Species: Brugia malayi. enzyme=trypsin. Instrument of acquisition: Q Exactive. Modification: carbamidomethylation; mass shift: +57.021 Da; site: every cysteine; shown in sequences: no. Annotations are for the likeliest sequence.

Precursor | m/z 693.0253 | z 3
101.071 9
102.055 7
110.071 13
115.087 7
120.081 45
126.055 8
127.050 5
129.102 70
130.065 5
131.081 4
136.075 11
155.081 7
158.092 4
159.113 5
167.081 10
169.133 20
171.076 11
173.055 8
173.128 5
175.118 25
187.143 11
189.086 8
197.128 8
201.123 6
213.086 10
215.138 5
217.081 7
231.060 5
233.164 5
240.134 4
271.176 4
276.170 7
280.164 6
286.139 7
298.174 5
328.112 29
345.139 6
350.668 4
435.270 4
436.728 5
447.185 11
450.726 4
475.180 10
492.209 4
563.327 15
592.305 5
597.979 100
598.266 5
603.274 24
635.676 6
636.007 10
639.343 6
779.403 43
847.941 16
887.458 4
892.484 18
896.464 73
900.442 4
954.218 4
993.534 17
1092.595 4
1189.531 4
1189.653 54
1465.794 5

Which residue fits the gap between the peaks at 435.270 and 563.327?
With a residue mass of 128.059, glutamine (Q) matches the gap of 128.057.

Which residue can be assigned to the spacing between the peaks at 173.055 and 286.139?
A gap of 113.084 fits leucine or isoleucine (L/I), residue mass 113.084.

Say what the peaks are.
y1 = 175.118; y3 = 435.270; y4 = 563.327; y6 = 779.403; y7 = 892.484; y8 = 993.534; y9 = 1092.595; y10 = 1189.653; y14++ = 847.941; y15++ = 896.464; y15+++ = 597.979; y16+++ = 635.676; b2 = 173.055; b3 = 286.139; y1-NH3 = 158.092; y2-NH3 = 271.176; y15-H2O++ = 887.458; internal-PVT-H2O = 280.164; internal-PVT = 298.174; internal-PDD = 328.112; internal-SEQ = 345.139; internal-PDDF = 475.180; internal-SEQF = 492.209; internal-PDDFK = 603.274; immonium Q = 101.071; immonium E = 102.055; immonium F = 120.081; y16+++ iso1 = 636.007

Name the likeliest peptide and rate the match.
* GDLPDDFKPVTISEQFIR	99%